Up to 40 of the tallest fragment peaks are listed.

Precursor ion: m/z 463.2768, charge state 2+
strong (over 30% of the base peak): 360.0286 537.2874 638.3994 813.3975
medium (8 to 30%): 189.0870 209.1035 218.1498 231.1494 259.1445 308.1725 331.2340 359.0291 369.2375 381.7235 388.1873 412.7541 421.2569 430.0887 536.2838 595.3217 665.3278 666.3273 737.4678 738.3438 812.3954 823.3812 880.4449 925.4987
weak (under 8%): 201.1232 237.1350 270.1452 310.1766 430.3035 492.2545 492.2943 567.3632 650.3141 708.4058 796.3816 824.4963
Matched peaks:
  218.1498 y2 +AK
  331.2340 y3 +I
  430.3035 y4 +V
  567.3632 y5 +H
  638.3994 y6 +A
  737.4678 y7 +V
  369.2375 y7(2+)
  824.4963 y8 +S
  412.7541 y8(2+)
  189.0870 b2 +TS
  595.3217 b6
  708.4058 b7 +I
  201.1232 y2-17
  270.1452 b3-18
  308.1725 internal VAH
  421.2569 internal AHVI
Match: TSVAHVIAK - 0.99
PTMs: none; Elemental formula: C41H72N12O12; Precursor mass error: -0.2 ppm; Backbone bonds with an ion: 7 of 8; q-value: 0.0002; Protein's organism: Saccharomyces cerevisiae; Measured neutral mass: 924.539 Da

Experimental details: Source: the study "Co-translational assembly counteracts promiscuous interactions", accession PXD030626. Origin (species): Saccharomyces cerevisiae. The study asks whether structural motifs in yeast nucleoporins drive co-translational assembly of nuclear pore subcomplexes. Quantitative mass spectrometry of StrepII-tagged Nsp1 pull-downs compared complex composition between Nup57 wild-type and Nup57 mutant strains (alpha-beta domain deletion and CCS1 chimeras with Nup82). Digested with trypsin. Instrument | Orbitrap Fusion Lumos. These are deconvoluted peaks, so an ion of higher charge, the precursor included, can appear at its 1+ m/z.